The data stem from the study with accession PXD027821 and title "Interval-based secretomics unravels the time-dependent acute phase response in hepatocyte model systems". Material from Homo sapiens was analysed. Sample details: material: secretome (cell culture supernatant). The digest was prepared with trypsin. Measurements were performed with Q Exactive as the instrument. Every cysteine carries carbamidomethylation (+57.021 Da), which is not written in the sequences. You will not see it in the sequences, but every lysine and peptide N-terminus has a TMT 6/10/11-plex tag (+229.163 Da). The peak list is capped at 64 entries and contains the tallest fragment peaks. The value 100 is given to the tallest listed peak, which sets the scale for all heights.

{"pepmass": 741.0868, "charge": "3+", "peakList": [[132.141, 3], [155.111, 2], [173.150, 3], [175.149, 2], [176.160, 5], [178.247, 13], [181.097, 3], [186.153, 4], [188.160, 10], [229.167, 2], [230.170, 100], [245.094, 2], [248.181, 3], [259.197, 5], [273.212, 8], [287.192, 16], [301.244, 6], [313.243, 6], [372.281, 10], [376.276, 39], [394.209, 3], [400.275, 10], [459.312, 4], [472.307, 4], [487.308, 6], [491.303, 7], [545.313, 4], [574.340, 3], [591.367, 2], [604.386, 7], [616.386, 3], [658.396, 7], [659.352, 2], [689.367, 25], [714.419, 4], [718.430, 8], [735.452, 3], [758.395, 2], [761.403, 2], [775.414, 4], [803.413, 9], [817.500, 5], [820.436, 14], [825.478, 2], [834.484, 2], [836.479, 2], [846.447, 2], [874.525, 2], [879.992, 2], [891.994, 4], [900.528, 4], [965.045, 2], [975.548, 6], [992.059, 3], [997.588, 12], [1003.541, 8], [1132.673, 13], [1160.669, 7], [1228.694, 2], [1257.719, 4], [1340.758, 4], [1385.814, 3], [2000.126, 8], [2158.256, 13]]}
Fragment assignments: y1 at 376.276, y2 at 491.303, y3 at 604.386, y4 at 718.430, y5 at 817.500, b1 at 287.192, b2 at 400.275, b3 at 487.308, b4 at 574.340, b5 at 689.367, b6 at 803.413, b7 at 1160.669, b8 at 1257.719, y7-CH4SO at 997.588, b9-CH4SO at 1340.758, a1 at 259.197, a2 at 372.281, a3 at 459.312, a6 at 775.414, a7 at 1132.673, tag ion at 230.170
Best match: GLSSDNKPM(+15.99)VNLDK
Conf.: 99%
Other contenders: none close
Share of listed intensity explained: 62%; From protein: SAP domain-containing ribonucleoprotein (SARNP, P82979); Protein positions: 136-149; Organism: Homo sapiens; Residues whose order the peaks leave open: none